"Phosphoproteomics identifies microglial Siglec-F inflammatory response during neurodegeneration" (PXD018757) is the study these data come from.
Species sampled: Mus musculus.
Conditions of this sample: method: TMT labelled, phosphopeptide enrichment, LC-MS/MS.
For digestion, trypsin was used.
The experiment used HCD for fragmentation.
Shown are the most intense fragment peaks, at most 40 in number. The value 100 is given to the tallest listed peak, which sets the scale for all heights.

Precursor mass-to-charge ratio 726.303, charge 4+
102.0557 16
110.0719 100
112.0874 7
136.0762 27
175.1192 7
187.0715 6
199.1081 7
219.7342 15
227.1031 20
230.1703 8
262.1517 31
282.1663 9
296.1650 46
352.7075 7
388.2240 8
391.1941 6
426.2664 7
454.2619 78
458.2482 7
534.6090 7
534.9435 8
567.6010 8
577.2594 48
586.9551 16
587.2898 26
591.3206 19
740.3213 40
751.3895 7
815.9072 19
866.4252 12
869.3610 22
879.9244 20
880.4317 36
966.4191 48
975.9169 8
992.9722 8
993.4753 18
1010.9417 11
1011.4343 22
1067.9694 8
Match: [TMT6plex]-SHHLAHY[Phospho]RAS[Phospho]EEEPEYGEESR - fairly high
Modified residues: a TMT 6/10/11-plex tag on the N-terminus, phosphorylation on Y7 and phosphorylation on S10; Formula: C114[13C]4H175N34[15N]O47P2; Theoretical neutral mass: 2901.1959 Da; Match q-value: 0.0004; Neutral mass: 2901.183 Da; Order taken from the database: S1-H2, H6-E13, G17-E18
Fragment annotation:
102.0557 16 immonium E
110.0719 100 immonium H
112.0874 7 immonium R-NH3
136.0762 27 immonium Y
175.1192 7 y1
187.0715 6 GE internal
199.1081 7 EP-CO internal
219.7342 15 unassigned
227.1031 20 EP internal
230.1703 8 tag ion
262.1517 31 y2
282.1663 9 unassigned
296.1650 46 b3++
352.7075 7 b4++
388.2240 8 b5++
391.1941 6 y3
426.2664 7 a2
454.2619 78 b2
458.2482 7 unassigned
534.6090 7 unassigned
534.9435 8 unassigned
567.6010 8 unassigned
577.2594 48 y5
586.9551 16 unassigned
587.2898 26 unassigned
591.3206 19 b3
740.3213 40 y6
751.3895 7 unassigned
815.9072 19 unassigned
866.4252 12 unassigned
869.3610 22 y7
879.9244 20 unassigned
880.4317 36 unassigned
966.4191 48 y8
975.9169 8 unassigned
992.9722 8 unassigned
993.4753 18 unassigned
1010.9417 11 unassigned
1011.4343 22 unassigned
1067.9694 8 unassigned